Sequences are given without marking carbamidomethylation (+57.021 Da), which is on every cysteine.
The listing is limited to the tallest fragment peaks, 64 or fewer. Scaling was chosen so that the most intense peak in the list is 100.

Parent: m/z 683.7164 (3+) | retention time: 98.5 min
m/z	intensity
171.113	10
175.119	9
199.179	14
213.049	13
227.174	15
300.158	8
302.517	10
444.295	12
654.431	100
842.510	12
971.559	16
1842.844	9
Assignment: ILGDNPLGQGLESTPLGIVR, 0.90
Formula: C90H153N25O29 | Theoretical neutral mass: 2048.1266 Da | Error: +0.4 ppm | Cleavages seen: 6 of 19 | Neutral mass: 2048.127 Da | Stretches of unproven order: G3-L11, S13-T14, P15-L16, G17-V19
Explained peaks:
171.113 internal LG
175.119 y1
199.179 a2
227.174 b2
300.158 internal GLE
444.295 y4
654.431 y6
842.510 y8
971.559 y9

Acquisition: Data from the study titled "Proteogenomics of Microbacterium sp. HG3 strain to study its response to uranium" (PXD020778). The sample analysed here came from Microbacterium sp. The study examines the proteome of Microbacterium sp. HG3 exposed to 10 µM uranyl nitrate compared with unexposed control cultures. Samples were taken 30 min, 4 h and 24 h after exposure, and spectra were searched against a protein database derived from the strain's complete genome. Experimental condition: strain: HG3. Peptides were generated by digestion with trypsin. The experiment used Q Exactive HF as its mass spectrometer.